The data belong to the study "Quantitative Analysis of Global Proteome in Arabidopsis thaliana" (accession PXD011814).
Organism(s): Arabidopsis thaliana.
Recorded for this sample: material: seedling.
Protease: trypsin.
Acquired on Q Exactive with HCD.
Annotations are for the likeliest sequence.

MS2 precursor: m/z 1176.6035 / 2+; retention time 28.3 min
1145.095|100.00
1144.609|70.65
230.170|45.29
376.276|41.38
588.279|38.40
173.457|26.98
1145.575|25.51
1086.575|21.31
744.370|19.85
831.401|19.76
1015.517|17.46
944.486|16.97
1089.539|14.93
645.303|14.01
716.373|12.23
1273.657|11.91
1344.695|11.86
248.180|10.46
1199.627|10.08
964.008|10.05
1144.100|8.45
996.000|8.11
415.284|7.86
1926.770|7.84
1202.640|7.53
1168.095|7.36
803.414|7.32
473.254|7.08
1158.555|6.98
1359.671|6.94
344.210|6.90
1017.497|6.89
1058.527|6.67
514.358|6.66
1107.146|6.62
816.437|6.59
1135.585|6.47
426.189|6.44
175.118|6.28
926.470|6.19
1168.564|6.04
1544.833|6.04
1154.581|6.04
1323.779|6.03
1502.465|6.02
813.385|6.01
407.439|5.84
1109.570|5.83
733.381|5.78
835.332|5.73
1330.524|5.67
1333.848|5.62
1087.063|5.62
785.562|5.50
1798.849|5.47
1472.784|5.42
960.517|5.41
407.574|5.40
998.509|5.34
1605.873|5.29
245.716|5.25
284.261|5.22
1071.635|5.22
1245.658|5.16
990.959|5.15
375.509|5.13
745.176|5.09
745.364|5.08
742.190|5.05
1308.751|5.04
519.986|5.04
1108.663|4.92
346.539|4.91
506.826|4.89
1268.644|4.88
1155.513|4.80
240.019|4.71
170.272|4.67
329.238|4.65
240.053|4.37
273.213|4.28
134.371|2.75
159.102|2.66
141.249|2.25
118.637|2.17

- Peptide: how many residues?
  17 residues.

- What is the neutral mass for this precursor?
  Applying (m/z − 1.00728) × 2 yields 2351.192 Da.

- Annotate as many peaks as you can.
  y1 +K(+229.16)	376.276
b1 +(+229.16)-N	344.210
b2 +E	473.254
b3 +D	588.279
b4 +G	645.303
b5 +V	744.370
b6 +S	831.401
b7 +I	944.486
b8 +A	1015.517
b9 +A	1086.575
b10 +L	1199.627
b11 +C(+57.02)	1359.671
y4-NH3	716.373
y5-CH4SO	816.437
y8-CH4SO	1202.640
y12-CH4SO	1544.833
y16-H2O^2+	996.000
b6-H2O	813.385
b7-H2O	926.470
b8-NH3	998.509
parent-NH3^2+	1168.095
tag ion	230.170

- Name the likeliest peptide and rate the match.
  * (+229.16)-NEDGVSIAALC(+57.02)LM(+15.99)NQDK(+229.16) 0.99

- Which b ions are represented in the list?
  b1, b2, b3, b4, b5, b6, b7, b8, b9, b10 and b11.

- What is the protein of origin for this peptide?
  Flavone 3'-O-methyltransferase 1 (OMT1, Q9FK25), residues 116 to 132 (not unique: other genes encoding it, 1).